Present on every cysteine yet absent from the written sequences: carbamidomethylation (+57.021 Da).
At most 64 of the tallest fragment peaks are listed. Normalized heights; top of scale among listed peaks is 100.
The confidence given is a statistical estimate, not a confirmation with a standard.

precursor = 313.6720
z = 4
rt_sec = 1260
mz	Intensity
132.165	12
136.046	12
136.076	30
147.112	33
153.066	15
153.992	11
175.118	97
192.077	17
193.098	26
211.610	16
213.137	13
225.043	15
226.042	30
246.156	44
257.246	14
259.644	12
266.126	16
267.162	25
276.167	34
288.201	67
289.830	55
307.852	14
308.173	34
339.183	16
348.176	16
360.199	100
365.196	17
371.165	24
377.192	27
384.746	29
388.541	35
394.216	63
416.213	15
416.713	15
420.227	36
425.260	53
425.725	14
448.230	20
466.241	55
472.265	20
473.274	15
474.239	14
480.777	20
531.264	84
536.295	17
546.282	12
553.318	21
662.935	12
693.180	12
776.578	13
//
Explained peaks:
mz,ion
175.118,y1 +R
288.201,y2 +I
425.260,y3 +H
213.137,y3++
553.318,y4 +Q
480.777,y8++
394.216,y10+++ +GY
448.230,b4
536.295,y4-NH3
472.265,y8-NH3++
377.192,int(GYR)
136.076,immonium Y
Rank 1: AGYRPGPQHIR - 99%
Modified residues: none | Chemical formula: C55H86N20O14 | Calculated mass: 1250.6632 Da | Precursor mass error: -3.5 ppm | Share of listed intensity explained: 32% | Cleavages seen: 7 of 10 | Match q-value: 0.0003 | Observed mass: 1250.659 Da | Order not fixed by the main ion series: G2-Y3, P5-P7

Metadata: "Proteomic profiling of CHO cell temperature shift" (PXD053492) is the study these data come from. This sample is of Cricetulus griseus origin. Conditions of this sample: strain: CHO-K1 (monoclonal antibody producing); material: cells; medium: SFM-II; treatment: temperature shift to 31 °C. Cleavage enzyme: trypsin. Peptides were fragmented with HCD and the spectra were recorded on Orbitrap Eclipse.